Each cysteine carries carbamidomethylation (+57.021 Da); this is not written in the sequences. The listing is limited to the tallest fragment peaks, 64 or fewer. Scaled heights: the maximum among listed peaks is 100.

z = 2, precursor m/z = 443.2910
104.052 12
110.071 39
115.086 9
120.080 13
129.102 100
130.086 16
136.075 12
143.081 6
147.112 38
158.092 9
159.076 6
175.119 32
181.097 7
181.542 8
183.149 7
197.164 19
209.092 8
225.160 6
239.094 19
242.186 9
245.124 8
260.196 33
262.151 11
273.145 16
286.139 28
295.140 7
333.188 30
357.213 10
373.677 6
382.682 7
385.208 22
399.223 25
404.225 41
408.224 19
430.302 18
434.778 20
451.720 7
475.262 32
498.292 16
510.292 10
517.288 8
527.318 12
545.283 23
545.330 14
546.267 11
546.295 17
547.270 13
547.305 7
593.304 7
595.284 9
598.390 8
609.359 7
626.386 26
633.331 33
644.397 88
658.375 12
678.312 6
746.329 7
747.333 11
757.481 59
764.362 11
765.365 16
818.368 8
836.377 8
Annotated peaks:
y_1-H2O	129.102
y_1-NH3	130.086
y_1	147.112
b_2-NH3	225.160
b_2	242.186
y_2	260.196
int VDA	286.139
int VDAV	385.208
int IVDA	399.223
y_4	430.302
precursor-NH3++	434.778
b_5-NH3	510.292
b_5	527.318
y_5	545.330
a_6	598.390
b_6-NH3	609.359
b_6	626.386
y_6	644.397
y_7	757.481
Match: KIVDAVIK (confidence 0.99)
Modified residues: none
Precursor mass error: -2.3 ppm
Intensity explained: 46%
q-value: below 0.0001
From protein: SWI/SNF-related matrix-associated actin-dependent regulator of chromatin subfamily A member 4 (SMARCA4, P51532)
Residues: 1464-1471
Protein's organism: Homo sapiens
Precursor neutral mass: 884.567 Da
Residues whose order the peaks leave open: none

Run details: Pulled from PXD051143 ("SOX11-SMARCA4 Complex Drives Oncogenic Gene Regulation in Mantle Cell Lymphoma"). The analysed material came from Homo sapiens. The sample: strain: JVM2; material: nuclear protein extract; genotype: BioID2-SOX11 fusion; treatment: doxycycline 0.1 ug/mL and biotin 50 uM; time: 24 h; extract: streptavidin pull-down of biotinylated proteins. Peptides were generated by digestion with trypsin. Which instrument and fragmentation? Orbitrap Fusion Lumos and HCD.